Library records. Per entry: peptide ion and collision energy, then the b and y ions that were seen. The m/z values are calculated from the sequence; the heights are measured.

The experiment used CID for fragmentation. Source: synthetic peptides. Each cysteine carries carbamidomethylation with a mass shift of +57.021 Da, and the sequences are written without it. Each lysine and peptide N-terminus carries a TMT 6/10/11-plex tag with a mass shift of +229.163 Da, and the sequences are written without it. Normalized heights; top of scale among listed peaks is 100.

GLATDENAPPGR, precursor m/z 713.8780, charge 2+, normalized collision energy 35
287.192|8 [b1]
329.193|4 [y3]
400.276|12 [b2]
426.246|35 [y4]
428.201|1 [y8^2]
471.313|14 [b3]
478.725|2 [y9^2]
497.283|10 [y5]
570.786|2 [y11^2]
572.361|7 [b4]
611.326|23 [y6]
687.387|100 [b5]
740.369|92 [y7]
816.430|19 [b6]
855.396|7 [y8]
930.473|26 [b7]
956.443|15 [y9]
1001.510|62 [b8]
1027.480|19 [y10]
1098.563|3 [b9]
1140.564|8 [y11]
1252.637|6 [b11]

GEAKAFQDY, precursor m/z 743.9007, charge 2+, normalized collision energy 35
416.234|4 [b2]
422.768|4 [b4^2]
458.287|5 [b5^2]
487.271|1 [b3]
531.821|8 [b6^2]
595.850|18 [b7^2]
653.364|100 [b8^2]
844.529|1 [b4]
915.566|1 [b5]
1000.530|2 [y6]
1062.635|2 [b6]
1071.567|4 [y7]

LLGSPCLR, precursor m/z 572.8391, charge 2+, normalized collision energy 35
175.119|10 [y1]
288.203|5 [y2]
316.663|4 [y5^2]
343.254|65 [b1]
345.174|2 [y6^2]
456.338|43 [b2]
513.360|20 [b3]
545.286|19 [y4]
600.392|64 [b4]
632.318|10 [y5]
689.340|70 [y6]
802.424|100 [y7]
857.475|38 [b6]
970.559|23 [b7]

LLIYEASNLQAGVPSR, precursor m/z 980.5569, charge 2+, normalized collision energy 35
343.254|31 [b1]
359.204|27 [y3]
414.240|2 [y8^2]
456.338|55 [b2]
458.272|3 [y4]
515.294|13 [y5]
569.422|52 [b3]
586.331|22 [y6]
614.818|1 [y12^2]
696.349|3 [y13^2]
714.389|15 [y7]
732.486|26 [b4]
752.891|1 [y14^2]
809.433|1 [y15^2]
827.473|12 [y8]
861.528|50 [b5]
932.565|30 [b6]
941.516|15 [y9]
1019.597|12 [b7]
1028.548|32 [y10]
1099.585|58 [y11]
1133.640|11 [b8]
1228.628|40 [y12]
1246.724|20 [b9]
1374.783|24 [b10]
1391.691|100 [y13]
1445.820|12 [b11]
1502.842|11 [b12]
1504.775|46 [y14]
1601.910|45 [b13]
1617.859|43 [y15]
1785.995|3 [b15]

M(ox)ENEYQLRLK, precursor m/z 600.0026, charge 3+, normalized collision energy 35
188.642|1 [y1^2]
323.234|1 [y3^2]
376.276|28 [y1]
377.206|6 [b1]
379.776|6 [y4^2]
443.805|3 [y5^2]
489.360|33 [y2]
506.248|7 [b2]
525.337|100 [y6^2]
589.858|4 [y7^2]
620.291|3 [b3]
645.461|1 [y3]
646.880|42 [y8^2]
655.324|14 [b8^2]
711.401|29 [y9^2]
711.866|6 [b9^2]
749.334|38 [b4]
758.545|1 [y4]
886.604|1 [y5]
912.397|6 [b5]
1040.456|5 [b6]
1153.540|1 [b7]

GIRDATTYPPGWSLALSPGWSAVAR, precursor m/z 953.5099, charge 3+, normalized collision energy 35
336.206|2 [b4^2]
345.224|3 [y3]
371.724|1 [b5^2]
400.276|2 [b2]
465.743|1 [y9^2]
472.772|6 [b7^2]
503.294|6 [y5]
554.303|10 [b8^2]
556.377|2 [b3]
557.804|2 [y11^2]
602.830|11 [b9^2]
614.346|6 [y12^2]
651.356|2 [b10^2]
657.862|2 [y13^2]
671.404|9 [b4]
679.867|12 [b11^2]
689.373|5 [y6]
742.441|5 [b5]
746.394|7 [y7]
750.902|6 [y14^2]
772.907|23 [b12^2]
779.412|10 [y15^2]
816.423|44 [b13^2]
827.939|5 [y16^2]
843.489|75 [b6]
872.965|30 [b14^2]
876.465|98 [y17^2]
908.483|100 [b15^2]
930.479|60 [y9]
957.997|2 [y18^2]
965.025|44 [b16^2]
1008.521|77 [y19^2]
1043.563|38 [y10]
1057.068|2 [b18^2]
1059.044|2 [y20^2]
1085.578|6 [b19^2]
1094.563|2 [y21^2]
1107.600|58 [b8]
1114.600|35 [y11]
1152.076|4 [y22^2]
1178.618|5 [b20^2]
1204.652|6 [b9]
1222.134|8 [b21^2]
1227.684|15 [y12]
1257.653|12 [b22^2]
1286.669|2 [y24^2]
1301.705|2 [b10]
1307.187|10 [b23^2]
1314.716|27 [y13]
1342.705|18 [b24^2]
1358.727|5 [b11]
1500.796|3 [y14]
1544.806|2 [b12]
1557.817|1 [y15]
1631.838|2 [b13]
1654.870|8 [y16]
1751.923|8 [y17]
1929.043|1 [b16]

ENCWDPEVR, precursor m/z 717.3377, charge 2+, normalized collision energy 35
274.187|21 [y2]
359.213|1 [b1]
473.256|1 [b2]
500.283|80 [y4]
633.286|1 [b3]
819.366|2 [b4]
934.393|100 [b5]
1075.463|1 [y8]
1160.488|8 [b7]
1259.556|1 [b8]